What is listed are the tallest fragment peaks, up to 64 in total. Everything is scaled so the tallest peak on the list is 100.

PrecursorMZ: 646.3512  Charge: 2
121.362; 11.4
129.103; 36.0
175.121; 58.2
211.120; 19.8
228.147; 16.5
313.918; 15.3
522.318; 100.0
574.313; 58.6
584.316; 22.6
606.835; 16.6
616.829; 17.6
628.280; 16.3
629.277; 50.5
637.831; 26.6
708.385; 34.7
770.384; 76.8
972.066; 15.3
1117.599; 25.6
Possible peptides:
1. ARLGADADIPHR (confidence 90%)
Formula: C54H90N20O17; Calculated mass: 1290.6793 Da; Share of listed intensity explained: 57%; Bond coverage: 4 of 11; From protein: Energy-dependent translational throttle protein EttA (ettA, A0A4P6I299); Residues: 541-552; Stretches of unproven order: A1-R2, L3-D6, A7-D8, I9-H11
Explained peaks: 175.121 is y(1) | 211.120 is b(2)-NH3 | 228.147 is b(2) | 522.318 is y(4) | 584.316 is b(6) | 637.831 is precursor-NH3++ | 708.385 is y(6) | 770.384 is b(8)

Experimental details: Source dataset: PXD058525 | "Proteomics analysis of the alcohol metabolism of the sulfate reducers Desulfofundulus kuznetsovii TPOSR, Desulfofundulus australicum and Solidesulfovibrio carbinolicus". The sample: material: cells; genotype: wild type; treatment: electron donor: ethanol; dose: 20 mM; medium: sulfate basal medium with cobalt and vitamin B12; time: mid-exponential phase. The digest was prepared with trypsin. Spectra were acquired by HCD fragmentation; the instrument was Orbitrap Exploris 480.